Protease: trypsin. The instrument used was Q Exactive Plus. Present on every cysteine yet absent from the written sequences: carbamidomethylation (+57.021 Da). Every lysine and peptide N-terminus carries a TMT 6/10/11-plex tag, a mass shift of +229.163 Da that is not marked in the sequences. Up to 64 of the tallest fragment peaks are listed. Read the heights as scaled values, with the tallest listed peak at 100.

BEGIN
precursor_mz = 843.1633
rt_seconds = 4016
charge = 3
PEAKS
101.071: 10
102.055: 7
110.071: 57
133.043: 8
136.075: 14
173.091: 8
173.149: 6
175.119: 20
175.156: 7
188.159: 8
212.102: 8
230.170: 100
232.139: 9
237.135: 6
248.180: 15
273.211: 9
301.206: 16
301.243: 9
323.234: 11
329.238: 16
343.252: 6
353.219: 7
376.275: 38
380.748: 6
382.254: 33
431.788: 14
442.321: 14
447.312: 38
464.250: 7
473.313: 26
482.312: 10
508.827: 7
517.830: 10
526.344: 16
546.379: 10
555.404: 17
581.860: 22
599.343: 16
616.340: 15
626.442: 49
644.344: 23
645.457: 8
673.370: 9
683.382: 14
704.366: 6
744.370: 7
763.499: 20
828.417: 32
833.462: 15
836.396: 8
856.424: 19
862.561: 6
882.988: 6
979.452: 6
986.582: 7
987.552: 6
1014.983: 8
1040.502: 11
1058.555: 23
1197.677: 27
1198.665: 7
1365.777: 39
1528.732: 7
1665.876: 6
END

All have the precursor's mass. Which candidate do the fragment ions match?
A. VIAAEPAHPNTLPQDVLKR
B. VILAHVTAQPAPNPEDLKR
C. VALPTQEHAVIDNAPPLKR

It's B: VILAHVTAQPAPNPEDLKR.

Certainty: 99%
Identified fragments:
101.071: Imm-Q
102.055: Imm-E
110.071: Imm-H
173.091: int TA
175.119: y1+
212.102: int PN
230.170: tag ion
237.135: int HV
301.243: a1+
323.234: y3++
329.238: b1+
380.748: y4++
382.254: b5++
431.788: b6++
442.321: b2+
473.313: b7-H2O++
482.312: b7++
508.827: b8-H2O++
517.830: b8++
555.404: b3+
581.860: b9++
599.343: y8++
626.442: b4+
645.457: y3+
683.382: y10++
763.499: b5+
833.462: y13++
862.561: b6+
882.988: y14++
986.582: y6+
1197.677: y8+
1365.777: y10+